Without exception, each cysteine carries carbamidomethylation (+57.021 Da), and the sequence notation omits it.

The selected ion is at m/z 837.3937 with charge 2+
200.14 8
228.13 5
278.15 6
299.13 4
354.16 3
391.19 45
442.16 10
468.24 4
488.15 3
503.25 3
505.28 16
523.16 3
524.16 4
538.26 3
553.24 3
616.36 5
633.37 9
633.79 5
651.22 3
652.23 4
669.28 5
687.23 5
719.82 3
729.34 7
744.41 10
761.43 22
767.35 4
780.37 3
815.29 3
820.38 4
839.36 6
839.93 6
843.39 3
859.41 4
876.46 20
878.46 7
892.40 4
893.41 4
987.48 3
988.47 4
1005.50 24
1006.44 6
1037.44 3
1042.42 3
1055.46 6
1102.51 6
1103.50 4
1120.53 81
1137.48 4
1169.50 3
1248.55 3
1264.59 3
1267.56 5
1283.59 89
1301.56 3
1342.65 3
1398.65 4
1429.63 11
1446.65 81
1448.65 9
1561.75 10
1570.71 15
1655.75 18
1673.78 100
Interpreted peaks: y2 278.15, y4 505.28, y5 633.37, y6 761.43, y7 876.46, y8 1005.50, y8++ 503.25, y9 1120.53, y10 1283.59, y11 1446.65, y12++ 780.37, b2 228.13, b3 391.19, b5 669.28, b9 1169.50, y6-NH3 744.41, y8-H2O 987.48, y8-NH3 988.47, y9-H2O 1102.51, y9-NH3 1103.50, y10-NH3++ 633.79, y11-NH3 1429.63, b10-H2O 1264.59, a2 200.14, p 1673.78, int. YYD 442.16, int. YDED 523.16
Peptide matches:
1) NLYYDEDQKLNMK (confidence 0.99)
Molecular formula: C73H112N18O25S
Theoretical neutral mass: 1672.7767 Da
Precursor error: -2.3 ppm
Cleavages seen: 10 of 12
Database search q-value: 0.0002
Neutral mass: 1672.773 Da
Stretches of unproven order: L10-N11, M12-K13

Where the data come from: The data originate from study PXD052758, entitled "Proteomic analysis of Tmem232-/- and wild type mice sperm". Taxon: Mus musculus. Experimental condition: material: sperm from caudal epididymis; time: 8 weeks old; multiplexed genotypes: Tmem232 knockout and wild type. Proteins were digested with trypsin. The mass spectrometer used for acquisition was timsTOF Pro. These are deconvoluted peaks, so an ion of higher charge, the precursor included, can appear at its 1+ m/z.